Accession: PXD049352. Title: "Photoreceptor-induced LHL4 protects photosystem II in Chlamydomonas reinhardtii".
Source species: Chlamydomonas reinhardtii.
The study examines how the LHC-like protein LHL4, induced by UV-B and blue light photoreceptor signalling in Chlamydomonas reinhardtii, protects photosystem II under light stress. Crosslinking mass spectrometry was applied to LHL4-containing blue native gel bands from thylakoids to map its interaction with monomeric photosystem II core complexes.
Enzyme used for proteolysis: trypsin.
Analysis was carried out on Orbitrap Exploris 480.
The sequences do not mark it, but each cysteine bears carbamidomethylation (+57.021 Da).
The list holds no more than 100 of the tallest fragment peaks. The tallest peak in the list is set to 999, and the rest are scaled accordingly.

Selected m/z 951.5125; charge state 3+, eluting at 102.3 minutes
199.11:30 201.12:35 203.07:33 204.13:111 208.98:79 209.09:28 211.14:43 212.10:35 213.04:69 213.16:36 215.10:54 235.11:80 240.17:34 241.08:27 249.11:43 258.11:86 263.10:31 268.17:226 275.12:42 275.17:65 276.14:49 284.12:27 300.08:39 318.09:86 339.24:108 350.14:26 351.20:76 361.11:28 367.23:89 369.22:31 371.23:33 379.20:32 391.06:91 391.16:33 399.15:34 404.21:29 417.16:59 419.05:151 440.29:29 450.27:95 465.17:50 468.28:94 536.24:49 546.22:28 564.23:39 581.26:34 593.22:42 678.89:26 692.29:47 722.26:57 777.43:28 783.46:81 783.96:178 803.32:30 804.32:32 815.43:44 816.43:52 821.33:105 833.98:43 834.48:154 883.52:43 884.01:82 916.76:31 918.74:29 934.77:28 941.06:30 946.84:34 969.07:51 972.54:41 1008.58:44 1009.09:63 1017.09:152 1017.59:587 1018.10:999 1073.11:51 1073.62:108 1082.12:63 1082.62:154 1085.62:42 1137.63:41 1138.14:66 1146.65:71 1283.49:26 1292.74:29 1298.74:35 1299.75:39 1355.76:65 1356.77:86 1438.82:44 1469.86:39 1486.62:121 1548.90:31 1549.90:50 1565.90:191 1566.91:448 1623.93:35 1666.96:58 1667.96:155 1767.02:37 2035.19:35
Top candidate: VNSDFQEPGLVTPLGTLLRPLNSEAGK
Conf.: fairly high, 90%
Other contenders: n/a
Modified residues: none | Elemental formula: C126H206N34O41 | Calculated mass: 2851.5080 Da | Precursor error: +2.7 ppm | Protein: Photosystem II reaction center protein H (psbH, P22666) | Residues: 13-39 | Species: Chlamydomonas reinhardtii | Order not shown by the fragments: V1-E7, P8-L10, P13-L14, T16-R19, P20-S23, G26-K27
Peak identities: 1565.90 y15, 1017.09 y20^2, 204.13 y2, 1356.77 y13 iso1, 884.01 y17^2 iso1, 783.46 y15^2, 1355.76 y13, 275.17 y3, 1009.09 y20-NH3^2 iso1, 1666.96 y16, 815.43 y8, 1008.58 y20-NH3^2, 833.98 y16^2, 883.52 y17^2, 1299.75 y12 iso1, 1298.74 y12, 399.15 b4-NH3, 803.32 b7-NH3, 404.21 y4, 546.22 b5-NH3, 284.12 b3-NH3